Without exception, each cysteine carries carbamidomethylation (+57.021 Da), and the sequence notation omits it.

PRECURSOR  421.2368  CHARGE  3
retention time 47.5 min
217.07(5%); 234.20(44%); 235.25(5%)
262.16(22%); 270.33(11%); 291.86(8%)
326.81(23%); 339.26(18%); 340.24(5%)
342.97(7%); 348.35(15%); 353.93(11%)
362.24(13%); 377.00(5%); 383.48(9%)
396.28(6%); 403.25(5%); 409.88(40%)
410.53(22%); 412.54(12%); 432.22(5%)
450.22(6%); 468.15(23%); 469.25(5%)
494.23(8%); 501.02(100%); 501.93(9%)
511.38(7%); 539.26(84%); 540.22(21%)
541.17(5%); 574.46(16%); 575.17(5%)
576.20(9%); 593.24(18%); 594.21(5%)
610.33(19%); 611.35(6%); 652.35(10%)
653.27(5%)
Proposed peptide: NFDK[Label:13C(6)]VLAEWK[Label:13C(6)] [99%]
Modified residues: a heavy SILAC label on K4 and a heavy SILAC label on K10
Theoretical neutral mass: 1260.6905 Da
Precursor error: -1.6 ppm
Backbone bonds with an ion: 7 of 9
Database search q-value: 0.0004
Labelled peaks:
- 339.26: y2
- 468.15: y3
- 539.26: y4
- 270.33: y4++
- 652.35: y5
- 326.81: y5++
- 501.02: y8++
- 574.46: y9++
- 383.48: y9+++
- 262.16: b2
- 511.38: b4
- 610.33: b5
- 362.24: b6++
- 450.22: y3-H2O
- 494.23: b4-NH3
- 234.20: a2
- 469.25: y3 iso1
- 540.22: y4 iso1
- 611.35: b5 iso1
- 653.27: y5 iso1

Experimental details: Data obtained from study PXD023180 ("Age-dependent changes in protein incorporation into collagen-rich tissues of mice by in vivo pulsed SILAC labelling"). The biological source of the sample is Mus musculus. Conditions of this sample: treatment: pulsed SILAC heavy lysine diet. Digestion protease: trypsin. The fragments were produced by CID. Fragment masses are of low resolution, good to about 0.5 m/z.